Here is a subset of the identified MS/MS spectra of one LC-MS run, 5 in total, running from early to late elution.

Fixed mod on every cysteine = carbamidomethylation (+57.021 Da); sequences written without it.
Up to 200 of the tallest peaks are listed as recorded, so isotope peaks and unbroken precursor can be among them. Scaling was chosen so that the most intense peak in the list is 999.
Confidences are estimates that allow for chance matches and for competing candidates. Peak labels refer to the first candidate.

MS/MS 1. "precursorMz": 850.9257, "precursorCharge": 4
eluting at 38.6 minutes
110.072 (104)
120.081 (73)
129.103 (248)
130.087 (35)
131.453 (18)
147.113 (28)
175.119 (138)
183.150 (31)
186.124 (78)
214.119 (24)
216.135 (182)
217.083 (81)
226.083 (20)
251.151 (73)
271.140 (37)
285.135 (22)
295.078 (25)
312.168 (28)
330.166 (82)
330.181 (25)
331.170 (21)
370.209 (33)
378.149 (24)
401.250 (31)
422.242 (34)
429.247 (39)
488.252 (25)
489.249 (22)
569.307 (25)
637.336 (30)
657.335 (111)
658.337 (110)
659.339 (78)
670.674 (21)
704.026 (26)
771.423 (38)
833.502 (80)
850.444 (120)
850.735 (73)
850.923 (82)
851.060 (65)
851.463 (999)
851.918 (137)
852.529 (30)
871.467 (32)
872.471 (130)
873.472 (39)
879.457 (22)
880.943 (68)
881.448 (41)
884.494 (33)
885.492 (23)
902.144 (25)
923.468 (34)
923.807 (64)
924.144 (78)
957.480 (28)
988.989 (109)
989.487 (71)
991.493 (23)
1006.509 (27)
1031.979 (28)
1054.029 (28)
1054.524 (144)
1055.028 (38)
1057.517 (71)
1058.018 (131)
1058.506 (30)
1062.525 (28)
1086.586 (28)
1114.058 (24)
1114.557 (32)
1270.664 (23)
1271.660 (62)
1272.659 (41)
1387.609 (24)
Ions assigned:
- 175.119: y1 +R
- 884.494: y8
- 880.943: y17++
- 988.989: y19++ +TD
- 1057.517: y20++ +H
- 1114.058: y21++ +L
- 923.468: y26+++
- 991.493: y28+++ +GM(+15.99)
- 1062.525: y30+++ +NV
- 216.135: b2 +SK
- 330.181: b3 +N
- 429.247: b4 +V
- 312.168: b3-H2O
- 569.307: b6-CH4SO
- 1270.664: b12-NH3
- 401.250: a4
- 850.923: p++++
- 271.140: internal NVG
- 110.072: imm H
- 881.448: y17++ iso1
- 885.492: y8 iso1
- 923.807: y26+++ iso1
- 924.144: y26+++ iso2
- 989.487: y19++ iso1
- 1058.018: y20++ iso1
- 1114.557: y21++ iso1
Ranking:
1. SKNVGM(+15.99)PIAM(+15.99)LLHTDGAHERPGGDATVTISHR: high
Elemental formula: C142H234N46O47S2; Intensity explained: 30%; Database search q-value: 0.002

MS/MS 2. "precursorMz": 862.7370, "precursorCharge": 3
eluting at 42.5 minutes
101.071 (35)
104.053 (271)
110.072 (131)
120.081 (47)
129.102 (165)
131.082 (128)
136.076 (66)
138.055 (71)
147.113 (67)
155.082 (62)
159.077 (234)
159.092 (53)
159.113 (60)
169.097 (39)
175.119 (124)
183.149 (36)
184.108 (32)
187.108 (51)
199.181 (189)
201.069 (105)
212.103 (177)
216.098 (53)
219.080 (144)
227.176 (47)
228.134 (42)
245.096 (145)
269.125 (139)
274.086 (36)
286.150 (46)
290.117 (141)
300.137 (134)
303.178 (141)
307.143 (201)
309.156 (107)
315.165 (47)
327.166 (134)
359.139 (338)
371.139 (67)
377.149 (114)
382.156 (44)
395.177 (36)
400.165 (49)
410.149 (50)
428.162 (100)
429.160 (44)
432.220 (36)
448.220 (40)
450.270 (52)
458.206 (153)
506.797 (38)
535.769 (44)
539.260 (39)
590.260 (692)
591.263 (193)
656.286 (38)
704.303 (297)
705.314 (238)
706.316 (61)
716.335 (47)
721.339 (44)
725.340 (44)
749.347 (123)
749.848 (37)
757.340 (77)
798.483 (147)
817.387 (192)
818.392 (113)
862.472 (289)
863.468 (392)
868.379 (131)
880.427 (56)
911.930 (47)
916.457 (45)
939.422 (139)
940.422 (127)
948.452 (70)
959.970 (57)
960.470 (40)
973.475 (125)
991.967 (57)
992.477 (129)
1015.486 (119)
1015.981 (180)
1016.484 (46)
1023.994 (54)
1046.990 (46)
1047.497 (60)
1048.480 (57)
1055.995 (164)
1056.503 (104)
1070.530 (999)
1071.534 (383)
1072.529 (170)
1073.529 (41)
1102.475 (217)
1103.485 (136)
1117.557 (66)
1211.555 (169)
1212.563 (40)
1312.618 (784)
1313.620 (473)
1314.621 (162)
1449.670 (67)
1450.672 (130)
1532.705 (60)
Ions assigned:
- 175.119: y1 +R
- 303.178: y2 +Q
- 432.220: y3 +E
- 705.314: y6 +GSE
- 868.379: y7 +Y
- 939.422: y8 +A
- 1102.475: y9 +Y
- 1312.618: y11 +PI
- 1449.670: y12 +H
- 725.340: y12++
- 948.452: y16++
- 991.967: y17++ +S
- 1055.995: y18++ +Q
- 159.077: b2 +SA
- 290.117: b3 +M
- 377.149: b4 +S
- 286.150: y2-NH3
- 716.335: y12-H2O++
- 1532.705: y13-CH4SO
- 916.457: y16-CH4SO++
- 959.970: y17-CH4SO++
- 1023.994: y18-CH4SO++
- 1046.990: y18-H2O++
- 359.139: b4-H2O
- 458.206: b5-H2O
- 973.475: b10-NH3
- 1073.529: b11-CH4SO
- 131.082: a2
- 315.165: internal SVQ
- 382.156: internal M(+15.99)HP
- 101.071: imm Q
- 104.053: imm M
- 110.072: imm H
- 136.076: imm Y
- 706.316: y6 iso1
- 940.422: y8 iso1
- 960.470: y17-CH4SO++ iso1
- 992.477: y17++ iso1
- 1047.497: y18-H2O++ iso1
- 1056.503: y18++ iso1
- 1103.485: y9 iso1
- 1313.620: y11 iso1
- 1314.621: y11 iso2
Ranking:
1. SAMSVQSSLVM(+15.99)HPIYAYGSEEQR: very high
Elemental formula: C110H172N30O38S2; Intensity explained: 42%; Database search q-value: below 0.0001

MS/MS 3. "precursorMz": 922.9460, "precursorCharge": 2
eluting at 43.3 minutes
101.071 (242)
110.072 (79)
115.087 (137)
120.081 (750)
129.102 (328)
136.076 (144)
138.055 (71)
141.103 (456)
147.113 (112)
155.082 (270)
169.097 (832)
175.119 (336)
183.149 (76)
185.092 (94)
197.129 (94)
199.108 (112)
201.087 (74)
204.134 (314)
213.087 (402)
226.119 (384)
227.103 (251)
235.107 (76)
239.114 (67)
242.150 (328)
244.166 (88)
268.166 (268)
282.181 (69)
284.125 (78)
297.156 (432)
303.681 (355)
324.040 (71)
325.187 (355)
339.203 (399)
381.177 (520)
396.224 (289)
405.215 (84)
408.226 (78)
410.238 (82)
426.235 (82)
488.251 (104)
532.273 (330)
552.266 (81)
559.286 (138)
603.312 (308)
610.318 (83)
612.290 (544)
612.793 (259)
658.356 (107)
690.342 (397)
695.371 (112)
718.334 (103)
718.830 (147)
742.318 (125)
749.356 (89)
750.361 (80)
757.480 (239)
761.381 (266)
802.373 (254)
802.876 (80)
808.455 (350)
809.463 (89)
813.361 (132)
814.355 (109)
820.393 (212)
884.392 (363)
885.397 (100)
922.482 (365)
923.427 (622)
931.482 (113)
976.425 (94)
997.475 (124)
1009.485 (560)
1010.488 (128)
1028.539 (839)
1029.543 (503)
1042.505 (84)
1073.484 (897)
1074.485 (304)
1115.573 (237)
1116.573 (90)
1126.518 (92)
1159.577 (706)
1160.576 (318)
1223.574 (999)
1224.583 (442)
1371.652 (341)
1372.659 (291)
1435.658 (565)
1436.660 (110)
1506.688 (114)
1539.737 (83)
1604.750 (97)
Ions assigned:
- 175.119: y1 +R
- 742.318: y5
- 813.361: y6 +A
- 884.392: y7 +A
- 997.475: y8 +L
- 1126.518: y9 +E
- 1223.574: y10 +P
- 612.290: y10++
- 1435.658: y12 +PD
- 718.334: y12++
- 1506.688: y13 +A
- 802.373: y14++ +P
- 242.150: b3 +GAL
- 339.203: b4 +P
- 410.238: b5 +A
- 749.356: y6-CH4SO
- 820.393: y7-CH4SO
- 1159.577: y10-CH4SO
- 1371.652: y12-CH4SO
- 1539.737: y14-CH4SO
- 101.071: a2
- 282.181: internal ALP
- 284.125: internal APD
- 381.177: internal PAPD
- 552.266: internal PDPEL
- 136.076: imm Y
- 612.793: y10++ iso1
- 718.830: y12++ iso1
- 750.361: y6-CH4SO iso1
- 802.876: y14++ iso1
- 885.397: y7 iso1
- 1160.576: y10-CH4SO iso1
- 1224.583: y10 iso1
- 1372.659: y12-CH4SO iso1
- 1436.660: y12 iso1
Ranking:
1. GALPAPDPELAAEM(+15.99)YQR: very high
Elemental formula: C80H125N21O27S; Intensity explained: 38%; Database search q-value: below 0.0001

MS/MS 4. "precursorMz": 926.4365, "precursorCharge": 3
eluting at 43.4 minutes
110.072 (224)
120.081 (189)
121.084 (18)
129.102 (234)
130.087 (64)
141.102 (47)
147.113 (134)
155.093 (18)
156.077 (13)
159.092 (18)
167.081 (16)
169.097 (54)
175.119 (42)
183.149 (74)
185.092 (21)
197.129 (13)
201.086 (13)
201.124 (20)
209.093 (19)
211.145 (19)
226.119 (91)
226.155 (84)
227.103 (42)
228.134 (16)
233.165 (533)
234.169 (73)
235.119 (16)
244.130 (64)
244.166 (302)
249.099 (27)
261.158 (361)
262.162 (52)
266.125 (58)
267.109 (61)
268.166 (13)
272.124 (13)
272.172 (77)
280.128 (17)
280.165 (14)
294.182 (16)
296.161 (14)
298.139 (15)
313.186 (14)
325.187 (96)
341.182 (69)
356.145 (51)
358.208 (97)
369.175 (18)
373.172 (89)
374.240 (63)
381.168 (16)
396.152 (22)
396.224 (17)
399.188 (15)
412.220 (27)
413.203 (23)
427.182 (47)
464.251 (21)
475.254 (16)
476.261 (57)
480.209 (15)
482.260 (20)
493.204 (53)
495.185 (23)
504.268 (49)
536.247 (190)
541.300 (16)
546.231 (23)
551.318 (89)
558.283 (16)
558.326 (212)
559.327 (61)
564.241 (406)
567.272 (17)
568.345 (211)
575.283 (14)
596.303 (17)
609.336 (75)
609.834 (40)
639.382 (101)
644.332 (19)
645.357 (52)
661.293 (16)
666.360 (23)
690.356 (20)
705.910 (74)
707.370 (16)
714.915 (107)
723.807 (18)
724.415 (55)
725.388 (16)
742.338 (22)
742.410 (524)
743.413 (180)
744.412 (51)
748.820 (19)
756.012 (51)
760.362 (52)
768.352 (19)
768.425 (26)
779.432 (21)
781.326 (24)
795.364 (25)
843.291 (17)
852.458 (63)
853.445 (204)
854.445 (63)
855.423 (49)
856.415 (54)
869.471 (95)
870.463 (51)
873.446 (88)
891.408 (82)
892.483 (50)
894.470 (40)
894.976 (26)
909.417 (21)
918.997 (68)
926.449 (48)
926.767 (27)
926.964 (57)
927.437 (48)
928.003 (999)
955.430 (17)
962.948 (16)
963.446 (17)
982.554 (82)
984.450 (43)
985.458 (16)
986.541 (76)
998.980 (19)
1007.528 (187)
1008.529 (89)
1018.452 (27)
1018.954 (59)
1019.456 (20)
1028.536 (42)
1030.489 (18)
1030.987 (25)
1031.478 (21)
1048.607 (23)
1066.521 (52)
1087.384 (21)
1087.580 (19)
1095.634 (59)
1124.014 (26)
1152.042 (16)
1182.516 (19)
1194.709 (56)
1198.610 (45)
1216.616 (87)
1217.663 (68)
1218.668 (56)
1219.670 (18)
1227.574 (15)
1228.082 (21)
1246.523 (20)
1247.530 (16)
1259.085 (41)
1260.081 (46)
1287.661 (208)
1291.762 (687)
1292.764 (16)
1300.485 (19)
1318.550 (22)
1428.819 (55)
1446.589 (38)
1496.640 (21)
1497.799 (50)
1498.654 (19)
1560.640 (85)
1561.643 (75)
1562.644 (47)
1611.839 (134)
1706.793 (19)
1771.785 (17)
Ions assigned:
- 147.113: y1 +K
- 374.240: y3 +LN
- 558.326: y5 +PS
- 645.357: y6 +S
- 742.410: y7 +P
- 870.463: y8 +Q
- 1007.528: y9 +H
- 504.268: y9++
- 1217.663: y11 +PL
- 609.336: y11++
- 666.360: y12++ +N
- 1030.489: y18++
- 1152.042: y20++ +GW
- 261.158: b2 +FI
- 475.254: b4 +VD
- 855.423: b7 +GWH
- 984.450: b8 +E
- 1246.523: b10 +M(+15.99)D
- 1446.589: b12 +AE
- 723.807: b12++
- 1560.640: b13 +N
- 1018.452: b17++
- 1259.085: b22++
- 129.102: y1-H2O
- 130.087: y1-NH3
- 244.130: y2-NH3
- 541.300: y5-NH3
- 725.388: y7-NH3
- 852.458: y8-H2O
- 853.445: y8-NH3
- 1182.516: b10-CH4SO
- 1496.640: b13-CH4SO
- 1706.793: b15-CH4SO
- 233.165: a2
- 272.124: internal VDG
- 325.187: internal NPL
- 369.175: internal PSPS
- 381.168: internal GWH
- 412.220: internal PSLN
- 476.261: internal PLHQ
- 482.260: internal PSPSL
- 596.303: internal PSPSLN
- 110.072: imm H
- 120.081: imm F
- 159.092: imm W
- 121.084: imm F iso1
- 234.169: a2 iso1
- 262.162: b2 iso1
- 559.327: y5 iso1
- 609.834: y11++ iso1
- 743.413: y7 iso1
- 744.412: y7 iso2
- 854.445: y8-NH3 iso1
- 985.458: b8 iso1
- 1008.529: y9 iso1
- 1018.954: b17++ iso1
- 1019.456: b17++ iso2
- 1030.987: y18++ iso1
- 1218.668: y11 iso1
- 1219.670: y11 iso2
- 1247.530: b10 iso1
- 1561.643: b13 iso1
- 1562.644: b13 iso2
Ranking:
1. FIVDGWHEM(+15.99)DAENPLHQPSPSLNK: very high
Elemental formula: C123H181N33O39S; Intensity explained: 42%; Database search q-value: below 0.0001

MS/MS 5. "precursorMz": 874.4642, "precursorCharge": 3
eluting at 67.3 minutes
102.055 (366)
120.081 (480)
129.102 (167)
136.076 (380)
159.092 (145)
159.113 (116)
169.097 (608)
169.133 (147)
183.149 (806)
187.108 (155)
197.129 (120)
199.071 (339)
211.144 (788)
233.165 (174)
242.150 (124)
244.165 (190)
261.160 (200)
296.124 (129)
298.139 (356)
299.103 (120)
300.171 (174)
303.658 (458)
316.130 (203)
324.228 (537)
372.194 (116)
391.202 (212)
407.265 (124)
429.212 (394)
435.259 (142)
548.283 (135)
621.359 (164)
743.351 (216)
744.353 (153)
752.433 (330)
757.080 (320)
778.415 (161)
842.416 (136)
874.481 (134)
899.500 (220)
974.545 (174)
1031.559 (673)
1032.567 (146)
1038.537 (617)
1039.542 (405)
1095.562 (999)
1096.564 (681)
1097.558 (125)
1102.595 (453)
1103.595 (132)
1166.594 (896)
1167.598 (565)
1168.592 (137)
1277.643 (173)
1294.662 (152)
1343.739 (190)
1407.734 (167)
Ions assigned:
- 244.165: y2 +PK
- 391.202: y3 +M(+15.99)
- 743.351: y6 +NTH
- 842.416: y7 +V
- 1038.537: y9 +PV
- 1095.562: y10 +G
- 548.283: y10++
- 1166.594: y11 +A
- 1294.662: y12 +Q
- 1407.734: y13 +L
- 187.108: b2 +VS
- 129.102: y1-H2O
- 778.415: y7-CH4SO
- 974.545: y9-CH4SO
- 1031.559: y10-CH4SO
- 1102.595: y11-CH4SO
- 1277.643: y12-NH3
- 1343.739: y13-CH4SO
- 169.097: b2-H2O
- 298.139: b3-H2O
- 621.359: b6-H2O
- 159.113: a2
- 169.133: internal PV-CO
- 183.149: internal PL-CO
- 197.129: internal PV
- 211.144: internal PL
- 233.165: internal LF-CO
- 242.150: internal LQ
- 261.160: internal LF
- 300.171: internal LW
- 316.130: internal WE
- 324.228: internal PLL
- 429.212: internal LWE
- 752.433: internal PLLWEL
- 102.055: imm E
- 120.081: imm F
- 159.092: imm W
- 744.353: y6 iso1
- 1032.567: y10-CH4SO iso1
- 1039.542: y9 iso1
- 1096.564: y10 iso1
- 1097.558: y10 iso2
- 1103.595: y11-CH4SO iso1
- 1167.598: y11 iso1
- 1168.592: y11 iso2
Ranking:
1. VSEPLLWELFLQAGPVVNTHM(+15.99)PK: high
Elemental formula: C122H189N29O33S; Intensity explained: 85%; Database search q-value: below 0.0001

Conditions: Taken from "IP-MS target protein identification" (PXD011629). Experimental condition: material: SDS-PAGE gel band of immunoprecipitate; treatment: immunoprecipitation with monoclonal antibody; extract: antibody pull-down, in-gel digest. Digestion of the proteins employed trypsin. Fragmentation technique: HCD.